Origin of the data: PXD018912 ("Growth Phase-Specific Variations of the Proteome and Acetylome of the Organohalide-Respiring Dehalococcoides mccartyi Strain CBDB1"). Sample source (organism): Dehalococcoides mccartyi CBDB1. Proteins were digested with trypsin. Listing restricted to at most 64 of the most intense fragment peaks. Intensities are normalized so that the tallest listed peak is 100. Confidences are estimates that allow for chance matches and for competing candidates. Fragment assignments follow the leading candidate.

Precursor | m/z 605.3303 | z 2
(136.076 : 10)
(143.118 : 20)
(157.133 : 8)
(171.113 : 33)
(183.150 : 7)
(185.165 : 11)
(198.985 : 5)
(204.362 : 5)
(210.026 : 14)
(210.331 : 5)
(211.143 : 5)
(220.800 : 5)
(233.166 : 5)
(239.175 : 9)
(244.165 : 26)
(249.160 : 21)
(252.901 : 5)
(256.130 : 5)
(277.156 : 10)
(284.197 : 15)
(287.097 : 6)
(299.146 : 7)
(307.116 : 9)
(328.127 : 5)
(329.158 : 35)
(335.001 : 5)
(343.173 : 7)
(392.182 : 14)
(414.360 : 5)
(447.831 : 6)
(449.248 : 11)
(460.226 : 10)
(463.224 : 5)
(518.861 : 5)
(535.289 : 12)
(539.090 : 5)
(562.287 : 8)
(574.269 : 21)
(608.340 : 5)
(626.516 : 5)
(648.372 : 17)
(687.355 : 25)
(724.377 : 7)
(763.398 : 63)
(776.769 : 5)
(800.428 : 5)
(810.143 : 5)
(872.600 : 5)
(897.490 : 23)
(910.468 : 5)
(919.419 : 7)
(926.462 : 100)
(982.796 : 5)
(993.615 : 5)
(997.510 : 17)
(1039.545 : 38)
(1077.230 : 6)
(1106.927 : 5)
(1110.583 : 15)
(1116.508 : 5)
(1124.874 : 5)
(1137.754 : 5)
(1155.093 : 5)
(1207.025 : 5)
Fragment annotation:
y2 +PK 244.165
y4 +YQ 535.289
y5 +I 648.372
y6 +D 763.398
y7 +Y 926.462
y8 +I 1039.545
y9 +A 1110.583
b2 +VA 171.113
b3 +I 284.197
b5 +YD 562.287
a2 143.118
int. IY-CO 249.160
int. IY 277.156
int. IYD 392.182
Y immonium 136.076
Likeliest peptide: VAIYDIYQPK
Certainty: firm
Alternative assignments: none found
Elemental formula: C58H88N12O16; Error: +1.6 ppm; Intensity explained: 51%; Protein: SAM-dependent methyltransferase UbiE/COQ5 family (cbdbA353, A0A916KLW1); Order not shown by the fragments: Y7-Q8, P9-K10